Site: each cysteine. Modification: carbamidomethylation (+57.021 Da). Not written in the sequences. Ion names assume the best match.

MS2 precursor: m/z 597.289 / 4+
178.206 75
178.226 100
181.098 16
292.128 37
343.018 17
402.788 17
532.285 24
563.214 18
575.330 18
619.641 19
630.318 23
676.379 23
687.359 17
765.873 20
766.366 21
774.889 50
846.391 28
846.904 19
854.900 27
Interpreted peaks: 774.889 -> y13++ | 292.128 -> b2 | 846.391 -> y14-NH3++ | 854.900 -> y14++ | 676.379 -> y5 | 575.330 -> y4
Suggested sequence: YQVSSLCGTDNEDKITTGK[GG]R
Reliability: 0.90
Formula: C97H160N30O38S; Monoisotopic mass: 2385.1231 Da; Share of listed intensity explained: 32%; Backbone bonds with an ion: 5 of 19; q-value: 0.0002; Organism: Homo sapiens

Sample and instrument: Taxon: Homo sapiens. Recorded for this sample: strain: HEK293T; material: cells; extract: K-ε-GG ubiquitin remnant peptide enrichment. Proteolytic enzyme: trypsin. Data were collected with HCD fragmentation on Orbitrap Fusion Lumos.